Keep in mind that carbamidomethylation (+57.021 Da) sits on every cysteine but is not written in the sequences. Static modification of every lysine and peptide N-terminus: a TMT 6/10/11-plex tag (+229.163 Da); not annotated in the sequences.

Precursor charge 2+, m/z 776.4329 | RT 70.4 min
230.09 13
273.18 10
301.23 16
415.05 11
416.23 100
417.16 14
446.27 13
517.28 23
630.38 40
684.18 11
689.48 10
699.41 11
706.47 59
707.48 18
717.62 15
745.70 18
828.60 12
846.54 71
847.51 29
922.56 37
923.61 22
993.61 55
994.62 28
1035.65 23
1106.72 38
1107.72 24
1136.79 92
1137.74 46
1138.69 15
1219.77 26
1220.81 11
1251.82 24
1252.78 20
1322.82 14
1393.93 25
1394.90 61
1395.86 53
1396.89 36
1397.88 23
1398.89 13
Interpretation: ADTLSEFILTGR
How sure: firm
Mods: only the fixed ones | Theoretical neutral mass: 1550.8507 Da | Precursor error: +0.3 ppm | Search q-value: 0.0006 | Protein match: Structural maintenance of chromosomes protein 5 (PECAL_4P07740, A0A8J2SM90) | Taxon: Pelagomonas calceolata
Interpreted peaks:
230.09 13 none
273.18 10 a1
301.23 16 b1
415.05 11 none
416.23 100 b2
417.16 14 b2 M+1
446.27 13 y4
517.28 23 b3
630.38 40 b4
684.18 11 none
689.48 10 a5 or y6-17
699.41 11 b5-18
706.47 59 y6
707.48 18 y6 M+1
717.62 15 b5
745.70 18 none
828.60 12 b6-18
846.54 71 b6
847.51 29 b6 M+1
922.56 37 y8
923.61 22 y8 M+1
993.61 55 b7
994.62 28 b7 M+1
1035.65 23 y9
1106.72 38 b8
1107.72 24 b8 M+1
1136.79 92 y10
1137.74 46 y10 M+1
1138.69 15 none
1219.77 26 b9
1220.81 11 b9 M+1
1251.82 24 y11
1252.78 20 y11 M+1
1322.82 14 none
1393.93 25 none
1394.90 61 none
1395.86 53 none
1396.89 36 none
1397.88 23 none
1398.89 13 none

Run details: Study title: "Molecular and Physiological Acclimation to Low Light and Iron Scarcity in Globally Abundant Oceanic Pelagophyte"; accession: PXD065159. Source organism: Pelagomonas calceolata. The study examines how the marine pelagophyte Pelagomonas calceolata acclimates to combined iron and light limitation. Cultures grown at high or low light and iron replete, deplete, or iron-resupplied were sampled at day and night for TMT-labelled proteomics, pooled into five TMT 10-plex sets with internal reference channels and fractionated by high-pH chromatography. Recorded for this sample: strain: CCMP1756; material: cells; medium: Aquil synthetic seawater; mixed conditions: iron replete, deplete and resupply at high and low light, day and night, plus pooled reference; fraction: 4. Digest: trypsin. These are CID spectra acquired on LTQ Orbitrap Velos. Fragment tolerance: 0.5 m/z.